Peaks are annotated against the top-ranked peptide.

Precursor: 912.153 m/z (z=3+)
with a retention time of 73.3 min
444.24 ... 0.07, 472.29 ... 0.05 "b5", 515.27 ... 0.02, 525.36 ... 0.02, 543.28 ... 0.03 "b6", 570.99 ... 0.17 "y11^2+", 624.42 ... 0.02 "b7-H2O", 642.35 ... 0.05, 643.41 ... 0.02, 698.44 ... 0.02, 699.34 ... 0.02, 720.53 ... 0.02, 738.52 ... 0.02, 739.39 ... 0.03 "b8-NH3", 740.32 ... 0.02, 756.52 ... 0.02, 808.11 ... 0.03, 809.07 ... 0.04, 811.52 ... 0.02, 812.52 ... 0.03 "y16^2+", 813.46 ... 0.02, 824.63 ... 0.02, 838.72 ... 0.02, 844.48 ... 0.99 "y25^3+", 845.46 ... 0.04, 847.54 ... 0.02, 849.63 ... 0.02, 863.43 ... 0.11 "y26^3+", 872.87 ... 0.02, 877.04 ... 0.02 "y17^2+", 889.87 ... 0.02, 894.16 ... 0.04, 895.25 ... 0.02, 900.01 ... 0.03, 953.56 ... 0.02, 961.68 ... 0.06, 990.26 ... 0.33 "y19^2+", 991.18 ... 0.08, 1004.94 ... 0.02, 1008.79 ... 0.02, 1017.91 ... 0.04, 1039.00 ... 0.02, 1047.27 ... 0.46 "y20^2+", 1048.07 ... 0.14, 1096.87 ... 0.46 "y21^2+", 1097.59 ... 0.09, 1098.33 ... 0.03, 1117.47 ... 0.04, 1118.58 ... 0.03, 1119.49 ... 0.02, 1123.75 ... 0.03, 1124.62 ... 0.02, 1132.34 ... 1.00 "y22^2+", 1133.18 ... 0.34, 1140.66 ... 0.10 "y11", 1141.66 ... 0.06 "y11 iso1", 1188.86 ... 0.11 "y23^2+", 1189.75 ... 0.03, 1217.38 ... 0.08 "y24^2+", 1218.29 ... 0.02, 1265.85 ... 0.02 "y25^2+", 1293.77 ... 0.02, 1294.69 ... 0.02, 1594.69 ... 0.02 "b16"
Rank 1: FGPGIAVNPEELAALDPAGVREELAAK - 0.99
Chemical formula: C122H196N32O39; Calculated mass: 2733.4337 Da; Cleavages seen: 11 of 26

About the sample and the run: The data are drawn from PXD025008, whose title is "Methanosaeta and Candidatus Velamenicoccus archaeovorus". The sample: run type: fraction series; organism: Methanosaeta and Candidatus Velamenicoccus archaeovorus (enrichment culture); material: cells; medium: methanogenic medium with limonene as carbon source; extract: 10 000 S pellet (10kS cells); fraction: gel slice 02. Cleaved with trypsin. These are CID spectra acquired on LTQ Orbitrap Velos. Fragment masses are of low resolution, good to about 0.5 m/z.